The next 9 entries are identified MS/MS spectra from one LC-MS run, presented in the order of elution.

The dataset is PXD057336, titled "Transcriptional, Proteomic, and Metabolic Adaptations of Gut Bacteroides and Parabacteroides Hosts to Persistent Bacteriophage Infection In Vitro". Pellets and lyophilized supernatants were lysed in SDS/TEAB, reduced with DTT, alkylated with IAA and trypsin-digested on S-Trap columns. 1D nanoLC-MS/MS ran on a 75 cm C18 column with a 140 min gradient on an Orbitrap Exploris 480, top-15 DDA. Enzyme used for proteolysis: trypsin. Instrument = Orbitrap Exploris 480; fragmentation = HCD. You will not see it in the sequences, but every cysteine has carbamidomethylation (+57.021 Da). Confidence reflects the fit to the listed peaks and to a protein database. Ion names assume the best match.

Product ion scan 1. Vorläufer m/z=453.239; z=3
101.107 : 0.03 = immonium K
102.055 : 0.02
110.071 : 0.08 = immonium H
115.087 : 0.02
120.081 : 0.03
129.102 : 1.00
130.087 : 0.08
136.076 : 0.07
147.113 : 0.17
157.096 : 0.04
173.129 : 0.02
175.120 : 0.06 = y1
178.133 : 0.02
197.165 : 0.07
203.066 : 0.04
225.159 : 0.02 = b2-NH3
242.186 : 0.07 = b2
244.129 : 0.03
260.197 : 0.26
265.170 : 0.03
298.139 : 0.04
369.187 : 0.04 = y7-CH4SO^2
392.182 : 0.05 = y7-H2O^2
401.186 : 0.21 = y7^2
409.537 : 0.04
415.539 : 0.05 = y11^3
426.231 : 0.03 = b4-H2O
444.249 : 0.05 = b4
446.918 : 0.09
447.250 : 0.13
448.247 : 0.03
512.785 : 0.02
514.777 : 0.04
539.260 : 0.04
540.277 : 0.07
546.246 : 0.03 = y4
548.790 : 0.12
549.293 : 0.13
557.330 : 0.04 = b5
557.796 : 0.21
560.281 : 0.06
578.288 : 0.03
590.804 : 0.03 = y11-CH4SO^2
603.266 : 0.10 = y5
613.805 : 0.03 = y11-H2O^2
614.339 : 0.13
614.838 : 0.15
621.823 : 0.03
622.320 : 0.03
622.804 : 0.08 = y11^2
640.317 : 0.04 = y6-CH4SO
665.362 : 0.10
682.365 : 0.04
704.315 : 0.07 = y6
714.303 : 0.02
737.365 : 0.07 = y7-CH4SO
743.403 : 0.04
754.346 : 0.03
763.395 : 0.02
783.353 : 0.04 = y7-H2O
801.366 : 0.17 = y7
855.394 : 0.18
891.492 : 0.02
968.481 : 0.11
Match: IKDSLPTGSM(+15.99)HR
Match confidence: probable
Could also be: none
Intensity explained: 26% | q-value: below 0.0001 | Order not fixed by the main ion series: D3-S4, S9-H11

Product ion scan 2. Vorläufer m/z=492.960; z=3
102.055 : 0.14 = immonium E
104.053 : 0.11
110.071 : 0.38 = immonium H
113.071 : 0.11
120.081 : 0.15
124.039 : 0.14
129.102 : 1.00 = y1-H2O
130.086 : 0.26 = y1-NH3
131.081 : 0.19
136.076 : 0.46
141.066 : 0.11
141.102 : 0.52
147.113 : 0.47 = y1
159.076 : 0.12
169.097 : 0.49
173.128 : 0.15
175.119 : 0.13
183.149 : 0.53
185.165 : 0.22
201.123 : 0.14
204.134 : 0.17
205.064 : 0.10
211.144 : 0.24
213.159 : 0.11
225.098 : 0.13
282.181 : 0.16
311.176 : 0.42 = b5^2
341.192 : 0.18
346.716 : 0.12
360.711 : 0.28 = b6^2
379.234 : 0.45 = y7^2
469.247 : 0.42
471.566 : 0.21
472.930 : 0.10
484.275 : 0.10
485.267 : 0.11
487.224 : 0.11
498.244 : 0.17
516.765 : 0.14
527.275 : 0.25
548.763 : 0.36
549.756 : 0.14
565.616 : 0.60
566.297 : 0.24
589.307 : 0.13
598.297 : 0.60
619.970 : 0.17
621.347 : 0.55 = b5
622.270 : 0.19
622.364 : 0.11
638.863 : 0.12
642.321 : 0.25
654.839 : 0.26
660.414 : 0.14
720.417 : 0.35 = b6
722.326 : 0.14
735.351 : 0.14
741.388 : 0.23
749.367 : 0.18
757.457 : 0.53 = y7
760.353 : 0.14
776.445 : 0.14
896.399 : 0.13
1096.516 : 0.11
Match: HRVVEVPASNLKK
Match confidence: probable
Could also be: none
Intensity explained: 31% | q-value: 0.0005 | Order not fixed by the main ion series: H1-E5, P7-K12
Probable second peptide in the scan: APIVTVM(+15.99)GHVDHGK/3 at m/z 492.92, with 169.097 = b2, 204.134 = y2, 282.181 = b3, 341.192 = y3, 749.367 = y7, 896.399 = y8, 1096.516 = y10

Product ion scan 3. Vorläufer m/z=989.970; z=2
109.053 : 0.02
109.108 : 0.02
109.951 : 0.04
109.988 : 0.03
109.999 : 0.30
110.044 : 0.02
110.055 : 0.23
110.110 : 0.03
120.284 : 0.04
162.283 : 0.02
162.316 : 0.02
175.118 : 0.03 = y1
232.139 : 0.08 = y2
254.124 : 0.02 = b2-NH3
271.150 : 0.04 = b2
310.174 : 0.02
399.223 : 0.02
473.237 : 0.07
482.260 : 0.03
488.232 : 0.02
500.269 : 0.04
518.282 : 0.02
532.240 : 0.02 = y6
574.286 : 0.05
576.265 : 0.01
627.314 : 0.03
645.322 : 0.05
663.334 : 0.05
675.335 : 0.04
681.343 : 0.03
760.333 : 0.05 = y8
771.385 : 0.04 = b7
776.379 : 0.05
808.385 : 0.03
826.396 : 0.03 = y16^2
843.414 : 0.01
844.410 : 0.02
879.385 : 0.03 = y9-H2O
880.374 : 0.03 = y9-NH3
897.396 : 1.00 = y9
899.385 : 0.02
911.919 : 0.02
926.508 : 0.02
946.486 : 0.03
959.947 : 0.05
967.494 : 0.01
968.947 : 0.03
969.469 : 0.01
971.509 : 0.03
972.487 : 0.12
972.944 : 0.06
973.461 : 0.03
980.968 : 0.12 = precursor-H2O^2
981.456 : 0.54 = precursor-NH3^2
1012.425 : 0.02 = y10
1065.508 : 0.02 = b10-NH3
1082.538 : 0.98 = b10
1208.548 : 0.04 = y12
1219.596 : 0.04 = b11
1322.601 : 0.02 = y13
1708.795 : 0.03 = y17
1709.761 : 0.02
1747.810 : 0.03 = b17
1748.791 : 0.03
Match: NRGVVMNPVDHPMGGGEGR
Match confidence: secure
Could also be: none
Intensity explained: 64% | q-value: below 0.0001 | Order not fixed by the main ion series: N1-R2, V4-M6, P8-V9, P12-M13, G14-E17

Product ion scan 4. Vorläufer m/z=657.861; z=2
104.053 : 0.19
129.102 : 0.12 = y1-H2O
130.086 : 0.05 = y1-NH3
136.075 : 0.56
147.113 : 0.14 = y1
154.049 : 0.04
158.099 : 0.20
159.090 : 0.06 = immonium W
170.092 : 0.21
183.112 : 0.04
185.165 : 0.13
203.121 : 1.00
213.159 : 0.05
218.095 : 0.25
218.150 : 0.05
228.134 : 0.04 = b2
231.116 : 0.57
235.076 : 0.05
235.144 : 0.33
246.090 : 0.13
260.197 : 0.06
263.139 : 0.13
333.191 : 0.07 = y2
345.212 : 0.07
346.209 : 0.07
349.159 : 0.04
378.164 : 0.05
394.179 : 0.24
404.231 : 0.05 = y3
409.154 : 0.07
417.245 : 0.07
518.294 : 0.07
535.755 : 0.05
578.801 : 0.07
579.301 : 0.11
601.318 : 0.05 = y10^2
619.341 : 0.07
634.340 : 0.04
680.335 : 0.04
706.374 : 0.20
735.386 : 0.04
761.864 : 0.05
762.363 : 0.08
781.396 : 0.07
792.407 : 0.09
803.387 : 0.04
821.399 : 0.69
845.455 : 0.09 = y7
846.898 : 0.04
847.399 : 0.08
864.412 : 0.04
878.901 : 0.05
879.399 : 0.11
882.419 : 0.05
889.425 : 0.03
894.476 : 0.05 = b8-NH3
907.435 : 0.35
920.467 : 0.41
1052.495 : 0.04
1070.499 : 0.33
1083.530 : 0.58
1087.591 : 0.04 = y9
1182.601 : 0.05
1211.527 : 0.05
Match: LNNKDVQVAWK
Match confidence: probable
Could also be: none
Intensity explained: 8% | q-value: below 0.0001 | Order not fixed by the main ion series: N3-K4, D5-V8
Probable second peptide in the scan: MVYVDSTTAQAK/2 at m/z 657.32, with 218.150 = y2, 231.116 = b2, 346.209 = y3, 394.179 = b3, 417.245 = y4, 518.294 = y5, 619.341 = y6, 706.374 = y7, 821.399 = y8, 920.467 = y9, 1083.530 = y10, 1182.601 = y11

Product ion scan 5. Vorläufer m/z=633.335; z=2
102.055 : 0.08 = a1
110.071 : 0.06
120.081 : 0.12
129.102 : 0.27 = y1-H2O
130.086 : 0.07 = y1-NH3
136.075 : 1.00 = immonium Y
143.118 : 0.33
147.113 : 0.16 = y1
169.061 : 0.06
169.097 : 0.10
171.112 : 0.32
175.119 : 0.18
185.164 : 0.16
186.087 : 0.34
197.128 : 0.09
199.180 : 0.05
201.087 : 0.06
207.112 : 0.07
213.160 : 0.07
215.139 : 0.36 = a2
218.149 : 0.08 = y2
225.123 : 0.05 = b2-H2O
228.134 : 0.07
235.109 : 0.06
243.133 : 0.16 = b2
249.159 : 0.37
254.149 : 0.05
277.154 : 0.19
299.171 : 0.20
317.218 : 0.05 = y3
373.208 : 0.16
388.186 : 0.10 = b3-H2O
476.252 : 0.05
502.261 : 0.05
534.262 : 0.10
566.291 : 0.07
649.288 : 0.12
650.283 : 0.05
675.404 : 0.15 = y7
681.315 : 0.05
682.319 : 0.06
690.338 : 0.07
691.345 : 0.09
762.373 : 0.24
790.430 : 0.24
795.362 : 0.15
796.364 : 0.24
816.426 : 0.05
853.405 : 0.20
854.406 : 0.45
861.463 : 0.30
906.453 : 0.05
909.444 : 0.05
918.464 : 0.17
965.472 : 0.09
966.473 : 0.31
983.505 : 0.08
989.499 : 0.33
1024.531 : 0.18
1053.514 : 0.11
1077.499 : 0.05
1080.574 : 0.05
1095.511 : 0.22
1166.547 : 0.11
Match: ELYANGTSLVAK
Match confidence: probable
Could also be: none
Intensity explained: 25% | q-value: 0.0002 | Order not fixed by the main ion series: E1-L2, Y3-N5, G6-L9

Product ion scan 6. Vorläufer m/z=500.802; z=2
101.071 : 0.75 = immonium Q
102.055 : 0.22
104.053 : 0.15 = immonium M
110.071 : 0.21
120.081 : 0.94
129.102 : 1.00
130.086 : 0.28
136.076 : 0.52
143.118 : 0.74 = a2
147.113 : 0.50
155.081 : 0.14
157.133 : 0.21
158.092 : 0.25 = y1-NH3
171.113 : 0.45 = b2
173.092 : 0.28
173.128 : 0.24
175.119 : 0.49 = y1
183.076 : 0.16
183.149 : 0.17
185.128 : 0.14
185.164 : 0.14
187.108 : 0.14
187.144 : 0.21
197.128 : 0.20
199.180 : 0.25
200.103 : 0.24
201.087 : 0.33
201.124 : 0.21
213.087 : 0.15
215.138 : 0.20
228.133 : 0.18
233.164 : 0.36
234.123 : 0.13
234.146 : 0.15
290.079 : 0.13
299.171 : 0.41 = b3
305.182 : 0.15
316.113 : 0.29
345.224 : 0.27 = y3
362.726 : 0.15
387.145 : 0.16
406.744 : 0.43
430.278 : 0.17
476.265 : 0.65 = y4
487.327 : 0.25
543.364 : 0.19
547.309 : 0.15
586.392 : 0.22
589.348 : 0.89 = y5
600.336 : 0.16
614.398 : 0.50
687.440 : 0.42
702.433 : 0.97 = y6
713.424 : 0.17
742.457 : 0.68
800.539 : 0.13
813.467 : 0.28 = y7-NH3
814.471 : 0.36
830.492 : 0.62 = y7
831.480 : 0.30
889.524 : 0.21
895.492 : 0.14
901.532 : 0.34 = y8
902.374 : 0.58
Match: VAQLIMGLR
Match confidence: secure
Could also be: none
Intensity explained: 34% | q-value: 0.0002 | Order not fixed by the main ion series: G7-L8

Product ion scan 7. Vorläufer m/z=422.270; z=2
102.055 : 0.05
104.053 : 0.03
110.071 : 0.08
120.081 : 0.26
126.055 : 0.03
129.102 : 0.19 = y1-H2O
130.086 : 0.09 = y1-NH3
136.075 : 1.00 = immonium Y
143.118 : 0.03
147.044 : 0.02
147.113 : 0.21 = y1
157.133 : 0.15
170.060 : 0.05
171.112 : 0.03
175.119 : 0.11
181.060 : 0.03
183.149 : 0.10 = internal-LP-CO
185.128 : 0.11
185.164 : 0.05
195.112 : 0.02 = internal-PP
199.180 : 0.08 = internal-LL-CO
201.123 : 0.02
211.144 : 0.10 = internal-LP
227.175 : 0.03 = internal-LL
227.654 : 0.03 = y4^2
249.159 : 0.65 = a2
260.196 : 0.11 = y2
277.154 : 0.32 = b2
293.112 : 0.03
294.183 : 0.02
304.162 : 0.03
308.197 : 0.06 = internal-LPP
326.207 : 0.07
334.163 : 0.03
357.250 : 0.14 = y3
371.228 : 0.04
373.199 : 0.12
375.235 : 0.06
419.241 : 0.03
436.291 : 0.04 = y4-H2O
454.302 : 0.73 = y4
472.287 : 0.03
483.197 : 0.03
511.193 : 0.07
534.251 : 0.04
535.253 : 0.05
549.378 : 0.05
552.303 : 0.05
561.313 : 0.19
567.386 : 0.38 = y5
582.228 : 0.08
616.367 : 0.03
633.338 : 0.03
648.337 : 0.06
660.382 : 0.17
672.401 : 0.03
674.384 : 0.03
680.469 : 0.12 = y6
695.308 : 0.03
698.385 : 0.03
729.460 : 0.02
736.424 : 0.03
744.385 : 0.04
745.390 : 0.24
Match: YLLPPLK
Match confidence: secure
Could also be: none
Intensity explained: 61% | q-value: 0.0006 | Order not fixed by the main ion series: none

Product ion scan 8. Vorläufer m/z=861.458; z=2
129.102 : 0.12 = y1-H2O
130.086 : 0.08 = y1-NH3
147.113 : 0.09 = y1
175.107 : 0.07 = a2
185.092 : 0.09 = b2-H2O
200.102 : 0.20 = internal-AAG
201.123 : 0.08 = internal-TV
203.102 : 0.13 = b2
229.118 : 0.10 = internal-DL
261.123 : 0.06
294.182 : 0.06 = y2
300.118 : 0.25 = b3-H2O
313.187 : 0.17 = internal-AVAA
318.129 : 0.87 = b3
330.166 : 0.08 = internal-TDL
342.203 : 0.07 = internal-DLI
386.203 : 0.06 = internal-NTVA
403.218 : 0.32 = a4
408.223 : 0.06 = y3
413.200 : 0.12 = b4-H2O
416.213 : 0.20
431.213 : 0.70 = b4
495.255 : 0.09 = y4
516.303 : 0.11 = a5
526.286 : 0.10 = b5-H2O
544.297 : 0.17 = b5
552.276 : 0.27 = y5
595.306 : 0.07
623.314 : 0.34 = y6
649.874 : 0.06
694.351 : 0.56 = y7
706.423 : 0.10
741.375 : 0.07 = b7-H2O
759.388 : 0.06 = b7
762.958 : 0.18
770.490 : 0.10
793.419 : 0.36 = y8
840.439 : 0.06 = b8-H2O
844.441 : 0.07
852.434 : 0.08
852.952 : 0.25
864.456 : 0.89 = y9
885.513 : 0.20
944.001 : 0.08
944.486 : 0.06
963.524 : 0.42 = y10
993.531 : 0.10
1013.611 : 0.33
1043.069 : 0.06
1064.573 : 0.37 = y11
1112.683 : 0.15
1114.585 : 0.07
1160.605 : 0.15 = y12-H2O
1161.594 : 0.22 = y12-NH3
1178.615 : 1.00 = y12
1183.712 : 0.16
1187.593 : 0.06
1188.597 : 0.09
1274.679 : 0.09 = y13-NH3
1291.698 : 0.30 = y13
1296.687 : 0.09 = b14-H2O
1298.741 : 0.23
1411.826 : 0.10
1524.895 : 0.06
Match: TTDLINTVAVAAGSNFK
Match confidence: secure
Could also be: none
Intensity explained: 76% | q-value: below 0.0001 | Order not fixed by the main ion series: none

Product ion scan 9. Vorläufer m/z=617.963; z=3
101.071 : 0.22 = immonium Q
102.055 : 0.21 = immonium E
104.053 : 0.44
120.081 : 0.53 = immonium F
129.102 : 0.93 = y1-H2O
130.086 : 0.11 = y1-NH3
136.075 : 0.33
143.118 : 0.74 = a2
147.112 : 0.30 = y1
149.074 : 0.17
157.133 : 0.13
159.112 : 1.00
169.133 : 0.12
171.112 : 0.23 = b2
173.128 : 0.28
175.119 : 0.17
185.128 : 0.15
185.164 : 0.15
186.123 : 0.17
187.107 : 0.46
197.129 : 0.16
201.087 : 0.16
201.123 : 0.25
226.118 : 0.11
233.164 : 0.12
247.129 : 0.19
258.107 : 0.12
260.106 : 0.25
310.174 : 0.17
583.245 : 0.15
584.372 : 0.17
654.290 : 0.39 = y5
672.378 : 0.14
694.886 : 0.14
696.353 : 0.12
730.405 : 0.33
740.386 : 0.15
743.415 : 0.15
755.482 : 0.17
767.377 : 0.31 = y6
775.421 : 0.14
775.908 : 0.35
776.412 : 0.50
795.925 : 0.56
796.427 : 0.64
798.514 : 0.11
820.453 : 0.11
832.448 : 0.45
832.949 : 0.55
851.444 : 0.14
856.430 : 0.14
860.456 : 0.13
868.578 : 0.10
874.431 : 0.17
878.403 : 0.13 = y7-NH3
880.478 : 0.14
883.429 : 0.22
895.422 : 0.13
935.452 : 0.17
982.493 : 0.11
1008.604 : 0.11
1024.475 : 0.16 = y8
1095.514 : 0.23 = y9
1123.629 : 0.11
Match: GISEEQIAEQLACFEK
Match confidence: secure
Could also be: none
Intensity explained: 28% | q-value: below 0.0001 | Order not fixed by the main ion series: G1-I2, S3-I7, E9-Q10, A12-E15